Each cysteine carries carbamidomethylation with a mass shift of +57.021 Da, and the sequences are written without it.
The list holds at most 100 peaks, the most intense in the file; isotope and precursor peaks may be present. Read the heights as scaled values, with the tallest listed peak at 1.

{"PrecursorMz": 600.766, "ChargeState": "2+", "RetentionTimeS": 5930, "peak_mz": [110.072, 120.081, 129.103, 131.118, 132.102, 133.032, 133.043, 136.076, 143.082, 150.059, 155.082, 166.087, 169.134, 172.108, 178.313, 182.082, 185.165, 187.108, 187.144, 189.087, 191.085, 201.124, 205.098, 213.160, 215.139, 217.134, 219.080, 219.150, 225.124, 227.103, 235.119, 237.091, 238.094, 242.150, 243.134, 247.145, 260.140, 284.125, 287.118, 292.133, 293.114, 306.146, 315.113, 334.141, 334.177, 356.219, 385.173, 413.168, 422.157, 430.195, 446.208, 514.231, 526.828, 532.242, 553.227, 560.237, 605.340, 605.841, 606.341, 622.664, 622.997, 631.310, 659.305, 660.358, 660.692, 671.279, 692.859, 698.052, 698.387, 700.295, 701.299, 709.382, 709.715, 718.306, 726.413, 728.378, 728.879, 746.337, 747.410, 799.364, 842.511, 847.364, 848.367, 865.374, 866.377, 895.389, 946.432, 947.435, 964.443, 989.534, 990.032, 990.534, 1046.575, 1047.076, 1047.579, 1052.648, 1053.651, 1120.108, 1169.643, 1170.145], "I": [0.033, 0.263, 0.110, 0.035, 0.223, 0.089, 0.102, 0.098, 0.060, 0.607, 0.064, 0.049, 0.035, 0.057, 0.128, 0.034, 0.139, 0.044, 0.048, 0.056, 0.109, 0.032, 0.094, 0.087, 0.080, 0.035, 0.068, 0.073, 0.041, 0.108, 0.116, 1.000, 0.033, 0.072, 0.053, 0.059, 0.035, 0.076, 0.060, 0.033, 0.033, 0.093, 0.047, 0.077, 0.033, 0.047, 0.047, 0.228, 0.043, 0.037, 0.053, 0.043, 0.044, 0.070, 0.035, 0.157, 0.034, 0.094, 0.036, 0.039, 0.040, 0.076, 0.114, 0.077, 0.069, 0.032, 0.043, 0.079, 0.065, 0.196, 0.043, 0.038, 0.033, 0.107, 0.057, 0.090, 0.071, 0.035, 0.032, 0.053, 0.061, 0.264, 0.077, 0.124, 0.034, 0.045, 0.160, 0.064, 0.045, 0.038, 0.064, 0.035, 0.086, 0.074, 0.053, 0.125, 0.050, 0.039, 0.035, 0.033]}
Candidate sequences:
1. FGTPEGEFVSM, firm
Elemental formula: C54H77N11O18S | Monoisotopic mass: 1199.5169 Da | Explained intensity: 48% | Bonds covered: 7 of 10 | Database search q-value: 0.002 | Protein match: Malate dehydrogenase, cytoplasmic (MDH1, P40925) | Organism: Homo sapiens | Peptide ends: one end was not made by the enzyme
Peaks accounted for: 150.059 (y1+) | 237.091 (y2+) | 895.389 (y8+) | 205.098 (b2+) | 306.146 (b3+) | 532.242 (b5+) | 718.306 (b7+) | 865.374 (b8+) | 964.443 (b9+) | 219.080 (y2-H2O+) | 514.231 (b5-H2O+) | 700.295 (b7-H2O+) | 847.364 (b8-H2O+) | 946.432 (b9-H2O+) | 284.125 (int. PEG) | 334.141 (int. GEF) | 334.177 (int. FVS) | 385.173 (int. GTPE) | 413.168 (int. PEGE) | 560.237 (int. PEGEF) | 659.305 (int. PEGEFV) | 120.081 (Imm-F) | 238.094 (y2+ isotope) | 701.299 (b7-H2O+ isotope) | 848.367 (b8-H2O+ isotope) | 866.377 (b8+ isotope) | 947.435 (b9-H2O+ isotope)

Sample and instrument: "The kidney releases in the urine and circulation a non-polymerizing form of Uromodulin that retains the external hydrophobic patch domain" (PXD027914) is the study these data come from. The specimen is from Homo sapiens. Proteins were cut into peptides with chymotrypsin. The technique used to fragment the peptides was HCD.